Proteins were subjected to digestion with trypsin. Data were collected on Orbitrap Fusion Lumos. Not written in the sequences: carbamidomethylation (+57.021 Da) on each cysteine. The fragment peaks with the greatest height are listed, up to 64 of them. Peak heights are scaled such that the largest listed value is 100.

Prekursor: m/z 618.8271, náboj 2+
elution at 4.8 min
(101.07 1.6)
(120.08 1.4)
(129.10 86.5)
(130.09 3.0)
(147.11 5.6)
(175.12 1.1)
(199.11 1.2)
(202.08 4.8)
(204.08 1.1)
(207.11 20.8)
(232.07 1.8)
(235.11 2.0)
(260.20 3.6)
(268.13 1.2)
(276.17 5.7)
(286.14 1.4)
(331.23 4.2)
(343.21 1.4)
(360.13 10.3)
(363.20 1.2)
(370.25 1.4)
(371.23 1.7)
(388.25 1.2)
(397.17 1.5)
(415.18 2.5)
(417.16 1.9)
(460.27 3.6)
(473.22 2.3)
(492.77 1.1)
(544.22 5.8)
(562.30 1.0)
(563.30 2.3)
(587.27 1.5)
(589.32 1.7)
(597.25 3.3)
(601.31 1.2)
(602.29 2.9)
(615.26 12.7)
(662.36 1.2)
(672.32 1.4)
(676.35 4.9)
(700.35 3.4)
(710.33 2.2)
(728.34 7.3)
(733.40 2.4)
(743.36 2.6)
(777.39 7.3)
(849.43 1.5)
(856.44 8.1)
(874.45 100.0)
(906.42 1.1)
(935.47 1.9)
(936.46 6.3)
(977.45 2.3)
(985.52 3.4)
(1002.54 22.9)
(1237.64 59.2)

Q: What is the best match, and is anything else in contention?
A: SFKPTSEEALK
Confidence: confident
Competing matches: none

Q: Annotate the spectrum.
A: 874.45 is y8, 129.10 is y1-H2O, 1002.54 is y9, 207.11 is a2, 615.26 is int PTSEEA, 856.44 is y8-H2O, 777.39 is y7, 544.22 is int PTSEE, 276.17 is int FK, 147.11 is y1, 676.35 is y6, 331.23 is y3, 260.20 is y2, 460.27 is y4, 985.52 is y9-NH3, 130.09 is y1-NH3, 415.18 is int PTSE, 977.45 is b9, 235.11 is b2, 417.16 is int SEEA, 589.32 is y5, 286.14 is int PTS, 120.08 is F immonium, 363.20 is b3, 268.13 is int PTS-H2O, 199.11 is int PT, 906.42 is b8, 492.77 is y9-H2O^2+

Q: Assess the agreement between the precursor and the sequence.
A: Theory gives m/z 618.8272; the error is then -0.1 ppm.